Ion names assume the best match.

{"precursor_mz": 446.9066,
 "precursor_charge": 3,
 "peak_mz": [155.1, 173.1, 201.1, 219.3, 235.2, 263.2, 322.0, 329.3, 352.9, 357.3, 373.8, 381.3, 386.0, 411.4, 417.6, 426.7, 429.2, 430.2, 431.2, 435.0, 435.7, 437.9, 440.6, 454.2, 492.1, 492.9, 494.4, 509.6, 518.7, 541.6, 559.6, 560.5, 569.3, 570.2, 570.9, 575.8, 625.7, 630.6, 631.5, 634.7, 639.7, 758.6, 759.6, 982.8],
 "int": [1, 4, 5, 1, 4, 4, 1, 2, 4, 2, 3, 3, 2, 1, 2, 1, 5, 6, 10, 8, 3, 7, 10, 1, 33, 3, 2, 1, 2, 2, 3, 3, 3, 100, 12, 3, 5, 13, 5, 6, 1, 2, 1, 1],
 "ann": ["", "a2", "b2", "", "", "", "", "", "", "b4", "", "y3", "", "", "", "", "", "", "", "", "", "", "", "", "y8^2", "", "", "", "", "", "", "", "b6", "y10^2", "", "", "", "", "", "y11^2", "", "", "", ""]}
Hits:
- AEGVPDYLIPHK: 0.99
Calculated mass: 1337.6980 Da
Bonds covered: 5 of 11
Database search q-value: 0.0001
Measured neutral mass: 1337.698 Da

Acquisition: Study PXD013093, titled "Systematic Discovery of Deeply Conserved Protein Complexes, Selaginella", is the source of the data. This sample is of Selaginella moellendorffii origin. Recorded for this sample: run type: fraction series; material: green tissue; extract: native protein extract, size exclusion chromatography; fraction: SEC fraction 26. Digestion was done with trypsin. Spectra were acquired on Orbitrap Fusion Lumos. Fragment masses are of low resolution, good to about 0.5 m/z.